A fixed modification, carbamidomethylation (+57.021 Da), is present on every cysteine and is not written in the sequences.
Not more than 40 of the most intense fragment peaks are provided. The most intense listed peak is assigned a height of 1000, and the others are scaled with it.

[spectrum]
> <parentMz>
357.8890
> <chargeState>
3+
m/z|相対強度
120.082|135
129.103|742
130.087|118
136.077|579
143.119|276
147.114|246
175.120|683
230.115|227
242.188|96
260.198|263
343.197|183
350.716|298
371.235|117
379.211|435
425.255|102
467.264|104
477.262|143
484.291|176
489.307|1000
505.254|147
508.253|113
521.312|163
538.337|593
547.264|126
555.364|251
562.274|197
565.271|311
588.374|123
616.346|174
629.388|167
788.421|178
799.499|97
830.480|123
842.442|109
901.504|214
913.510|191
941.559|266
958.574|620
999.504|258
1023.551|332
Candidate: LKNQVTQLK - almost certain, 99%
PTMs: none; Formula: C47H86N14O14; Precursor mass error: +0.4 ppm; Bond coverage: 6 of 8; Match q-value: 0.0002; Organism: Homo sapiens; Precursor neutral mass: 1070.645 Da; Order not fixed by the main ion series: N3-Q4, T6-Q7
Peak annotations: 489.307 [y4], 129.103 [y1-H2O], 958.574 [y8], 260.198 [y2], 147.114 [y1], 343.197 [internal-TQL], 484.291 [b4], 830.480 [y7], 588.374 [y5], 130.087 [y1-NH3], 371.235 [y3-NH3], 467.264 [b4-NH3], 242.188 [b2]

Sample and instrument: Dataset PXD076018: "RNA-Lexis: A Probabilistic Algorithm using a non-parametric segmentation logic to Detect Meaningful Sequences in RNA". The sample material stems from Homo sapiens. Digested with trypsin. Instrument used: Orbitrap Exploris 480. Note that fragments of known charge are reported as if singly charged.